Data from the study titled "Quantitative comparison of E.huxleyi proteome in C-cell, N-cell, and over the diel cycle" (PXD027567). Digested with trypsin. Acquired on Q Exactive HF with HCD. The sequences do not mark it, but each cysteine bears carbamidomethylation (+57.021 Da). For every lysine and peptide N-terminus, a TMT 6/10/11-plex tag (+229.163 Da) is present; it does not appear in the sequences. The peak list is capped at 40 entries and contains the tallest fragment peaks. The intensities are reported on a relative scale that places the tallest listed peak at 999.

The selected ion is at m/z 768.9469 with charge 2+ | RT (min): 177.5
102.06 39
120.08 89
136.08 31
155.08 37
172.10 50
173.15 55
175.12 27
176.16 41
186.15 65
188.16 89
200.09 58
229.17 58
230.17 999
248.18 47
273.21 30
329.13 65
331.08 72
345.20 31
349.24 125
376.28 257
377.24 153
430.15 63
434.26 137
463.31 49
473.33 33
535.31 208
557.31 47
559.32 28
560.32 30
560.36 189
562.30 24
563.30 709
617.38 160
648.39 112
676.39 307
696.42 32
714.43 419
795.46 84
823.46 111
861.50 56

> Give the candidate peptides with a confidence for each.
FGELFPGPSK 0.99

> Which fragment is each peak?
imm(E)	102.06
imm(F)	120.08
internal PG	155.08
intact tag	230.17
a1	349.24
y1	376.28
b1	377.24
b2	434.26
y2	463.31
a3	535.31
y3	560.36
b3	563.30
y4	617.38
a4	648.39
b4	676.39
y5-H2O	696.42
y5	714.43
a5	795.46
b5	823.46
y6	861.50